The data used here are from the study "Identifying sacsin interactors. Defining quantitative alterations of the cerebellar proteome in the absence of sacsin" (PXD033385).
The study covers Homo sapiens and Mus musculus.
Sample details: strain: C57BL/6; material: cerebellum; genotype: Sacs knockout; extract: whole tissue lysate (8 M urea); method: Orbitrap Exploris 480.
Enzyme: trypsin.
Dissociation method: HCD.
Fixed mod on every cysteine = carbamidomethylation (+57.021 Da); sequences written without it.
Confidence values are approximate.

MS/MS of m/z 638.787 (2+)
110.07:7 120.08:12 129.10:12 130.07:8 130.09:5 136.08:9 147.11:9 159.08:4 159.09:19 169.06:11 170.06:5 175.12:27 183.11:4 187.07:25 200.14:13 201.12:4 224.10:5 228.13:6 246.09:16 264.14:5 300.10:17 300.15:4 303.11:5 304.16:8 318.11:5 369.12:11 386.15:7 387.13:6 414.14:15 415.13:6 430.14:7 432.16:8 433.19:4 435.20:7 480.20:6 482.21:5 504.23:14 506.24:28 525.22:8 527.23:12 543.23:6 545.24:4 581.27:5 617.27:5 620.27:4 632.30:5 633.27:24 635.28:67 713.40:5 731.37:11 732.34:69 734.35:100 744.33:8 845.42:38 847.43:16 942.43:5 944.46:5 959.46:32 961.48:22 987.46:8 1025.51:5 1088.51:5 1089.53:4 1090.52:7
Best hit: EGMNIVEAM(+15.99)E(-18.01)R 85%
Calculated monoisotopic mass: 1275.5588 Da
Cleavages seen: 8 of 10
Measured neutral mass: 1275.559 Da
Matched peaks: 732.34: y6 | 845.42: y7 | 959.46: y8 | 175.12: y1 | 187.07: b2 | 633.27: y5 | 300.10: b3-H2O | 414.14: b4-H2O | 504.23: y4 | 527.23: b5-H2O | 169.06: b2-H2O | 432.16: b4 | 1090.52: y9 | 415.13: b4-NH3 | 318.11: b3 | 303.11: int(GMN) | 942.43: y8-NH3 | 545.24: b5 | 159.08: a2 | 433.19: y3